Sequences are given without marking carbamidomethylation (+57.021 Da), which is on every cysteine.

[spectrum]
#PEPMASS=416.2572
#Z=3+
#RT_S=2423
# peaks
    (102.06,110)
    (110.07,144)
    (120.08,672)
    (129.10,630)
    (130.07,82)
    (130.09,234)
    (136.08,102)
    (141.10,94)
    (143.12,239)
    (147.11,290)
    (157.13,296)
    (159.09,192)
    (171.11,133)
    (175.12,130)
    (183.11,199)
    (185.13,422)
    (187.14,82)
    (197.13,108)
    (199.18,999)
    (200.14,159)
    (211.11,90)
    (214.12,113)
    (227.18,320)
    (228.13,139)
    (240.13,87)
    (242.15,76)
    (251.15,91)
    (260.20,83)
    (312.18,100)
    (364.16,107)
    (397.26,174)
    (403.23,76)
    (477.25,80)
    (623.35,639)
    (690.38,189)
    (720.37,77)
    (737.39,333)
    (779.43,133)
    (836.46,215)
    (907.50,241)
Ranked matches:
1. LILAVNPEHLK - 99%
Modifications: none; Formula: C58H99N15O15; Monoisotopic mass: 1245.7445 Da; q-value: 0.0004; From protein: monoamine oxidase (LOC116294613, A0A6P8HP11); Neutral mass: 1245.750 Da; Order taken from the database: P7-E8
Matched peaks:
199.18: a2
623.35: y5
129.10: y1-H2O
185.13: internal LA
737.39: y6
227.18: b2
157.13: internal LA-CO
147.11: y1
907.50: y8
143.12: internal AV-CO
130.09: y1-NH3
836.46: y7
397.26: y3
110.07: imm H
171.11: internal AV
214.12: internal VN
102.06: imm E
364.16: internal PEH
312.18: y5²⁺
251.15: internal HL
260.20: y2
477.25: internal PEHL
720.37: y6-NH3

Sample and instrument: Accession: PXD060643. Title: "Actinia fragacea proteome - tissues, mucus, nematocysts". Source species: Actinia fragacea. The sample: extract: SDT buffer protein extract, trypsin digest. Protease for the digest: trypsin. Measured on Q Exactive HF (HCD).